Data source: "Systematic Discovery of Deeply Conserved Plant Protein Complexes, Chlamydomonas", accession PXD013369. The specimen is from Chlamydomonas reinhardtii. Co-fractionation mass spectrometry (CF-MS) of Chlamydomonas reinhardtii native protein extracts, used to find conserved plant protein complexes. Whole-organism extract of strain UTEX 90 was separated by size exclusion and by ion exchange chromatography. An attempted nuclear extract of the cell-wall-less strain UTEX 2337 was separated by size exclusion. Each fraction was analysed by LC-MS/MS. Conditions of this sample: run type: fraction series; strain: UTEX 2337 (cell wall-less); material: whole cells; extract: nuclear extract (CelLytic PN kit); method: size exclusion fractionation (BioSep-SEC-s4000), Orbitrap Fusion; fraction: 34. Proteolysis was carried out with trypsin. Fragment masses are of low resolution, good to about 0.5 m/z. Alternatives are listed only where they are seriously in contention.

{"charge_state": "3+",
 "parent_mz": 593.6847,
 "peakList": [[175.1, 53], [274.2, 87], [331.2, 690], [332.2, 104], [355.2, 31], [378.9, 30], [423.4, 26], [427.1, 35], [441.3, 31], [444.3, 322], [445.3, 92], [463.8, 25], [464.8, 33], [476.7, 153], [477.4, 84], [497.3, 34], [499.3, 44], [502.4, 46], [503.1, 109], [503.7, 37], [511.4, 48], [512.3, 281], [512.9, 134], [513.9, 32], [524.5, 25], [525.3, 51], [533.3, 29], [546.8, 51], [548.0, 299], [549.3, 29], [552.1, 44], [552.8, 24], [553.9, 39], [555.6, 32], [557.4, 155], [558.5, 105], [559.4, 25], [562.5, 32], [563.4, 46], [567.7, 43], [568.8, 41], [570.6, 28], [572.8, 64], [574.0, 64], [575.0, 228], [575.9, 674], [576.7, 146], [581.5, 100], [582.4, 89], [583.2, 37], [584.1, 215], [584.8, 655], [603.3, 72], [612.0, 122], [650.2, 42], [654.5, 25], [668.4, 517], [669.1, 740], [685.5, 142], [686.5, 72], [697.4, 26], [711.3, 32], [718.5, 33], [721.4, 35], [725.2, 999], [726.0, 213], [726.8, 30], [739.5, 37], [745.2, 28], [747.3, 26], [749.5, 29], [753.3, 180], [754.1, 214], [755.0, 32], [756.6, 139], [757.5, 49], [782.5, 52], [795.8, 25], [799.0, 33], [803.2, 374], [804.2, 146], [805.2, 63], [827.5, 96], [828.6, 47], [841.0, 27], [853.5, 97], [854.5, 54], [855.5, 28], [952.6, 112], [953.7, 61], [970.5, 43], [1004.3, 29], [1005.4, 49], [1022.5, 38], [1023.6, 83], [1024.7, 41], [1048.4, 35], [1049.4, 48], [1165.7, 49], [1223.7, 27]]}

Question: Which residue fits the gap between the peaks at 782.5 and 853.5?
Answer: The separation is 71.0, consistent with alanine (A) at residue mass 71.0.

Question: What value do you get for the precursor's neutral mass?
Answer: Neutral mass: 1778.032 Da; formula: (m/z − 1.00728) × 3.

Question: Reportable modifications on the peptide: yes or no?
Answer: No.

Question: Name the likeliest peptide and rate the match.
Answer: {"VALGQELAAVAAQLLGVR": 0.99}

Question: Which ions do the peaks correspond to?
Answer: {"y1": 175.1, "y2": 274.2, "y3": 331.2, "y4": 444.3, "y4 isotope": 445.3, "y9^2+": 463.8, "b10^2+": 476.7, "b11^2+": 512.3, "b12^2+": 548.0, "y5": 557.4, "b13^2+": 612.0, "b14^2+": 668.4, "y6": 685.5, "y6 isotope": 686.5, "b15^2+": 725.2, "b16^2+": 753.3, "y7": 756.6, "y7 isotope": 757.5, "b8": 782.5, "b17^2+": 803.2, "y8": 827.5, "y8 isotope": 828.6, "b9": 853.5, "b9 isotope": 854.5, "b10": 952.6, "b10 isotope": 953.7, "b11": 1023.6, "b11 isotope": 1024.7}